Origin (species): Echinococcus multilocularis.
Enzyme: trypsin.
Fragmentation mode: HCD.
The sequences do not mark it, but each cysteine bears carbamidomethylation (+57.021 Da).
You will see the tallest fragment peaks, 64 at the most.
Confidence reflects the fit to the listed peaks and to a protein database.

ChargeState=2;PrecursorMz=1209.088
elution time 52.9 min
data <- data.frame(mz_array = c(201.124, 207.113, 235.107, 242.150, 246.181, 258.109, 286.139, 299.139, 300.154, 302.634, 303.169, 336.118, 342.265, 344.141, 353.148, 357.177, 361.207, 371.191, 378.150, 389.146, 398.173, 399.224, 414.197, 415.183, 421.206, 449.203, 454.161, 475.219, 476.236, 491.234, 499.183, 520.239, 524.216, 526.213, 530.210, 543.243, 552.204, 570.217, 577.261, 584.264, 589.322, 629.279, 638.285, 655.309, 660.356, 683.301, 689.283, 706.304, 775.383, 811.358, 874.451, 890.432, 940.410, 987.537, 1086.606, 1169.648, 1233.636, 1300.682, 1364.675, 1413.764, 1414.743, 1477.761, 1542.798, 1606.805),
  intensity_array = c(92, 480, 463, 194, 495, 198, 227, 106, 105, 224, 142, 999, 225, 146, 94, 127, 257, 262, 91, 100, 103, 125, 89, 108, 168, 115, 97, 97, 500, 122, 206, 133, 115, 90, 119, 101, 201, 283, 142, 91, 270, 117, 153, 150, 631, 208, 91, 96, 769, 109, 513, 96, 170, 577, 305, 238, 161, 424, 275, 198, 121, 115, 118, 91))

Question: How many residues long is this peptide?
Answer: The peptide is 21 residues long.

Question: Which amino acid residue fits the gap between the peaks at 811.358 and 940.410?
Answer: Gap of 129.052 observed, consistent with residue mass 129.043 for glutamate (E).

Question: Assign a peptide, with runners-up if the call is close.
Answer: AYYGDLQEIMM[Oxidation]VLVDAIDDVK
Reliability: fairly confident, 95%

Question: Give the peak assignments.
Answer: internal-YGD 336.12, y7 775.38, y6 660.36, y9 987.54, y8 874.45, y4 476.24, y2 246.18, a2 207.11, b2 235.11, y12-CH4SO 1300.68, y10 1086.61, b5 570.22, y12 1364.68, y5 589.32, internal-LQE 371.19, y3 361.21, y11-CH4SO 1169.65, internal-GDL 286.14, b6 683.30, internal-YYGD 499.18, b5-H2O 552.20, internal-QE 258.11, y13-CH4SO 1413.76, internal-LQ 242.15, b8 940.41, y11 1233.64, a6 655.31, internal-DLQ 357.18, internal-LVDA 399.22, internal-IMM[Oxidation]V 491.23, y14-CH4SO 1542.80, y13 1477.76, internal-YGDL 449.20, b7 811.36, internal-DAID 415.18, internal-DAI 300.15, b3 398.17, internal-MM[Oxidation]V 378.15, y14 1606.81, internal-GDLQ 414.20

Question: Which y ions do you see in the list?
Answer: y2, y3, y4, y5, y6, y7, y8, y9, y10, y11, y12, y13 and y14.

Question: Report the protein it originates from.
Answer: Dipeptidyl peptidase 3 (EmuJ_001028100, A0A068YK72), residues 237 to 257.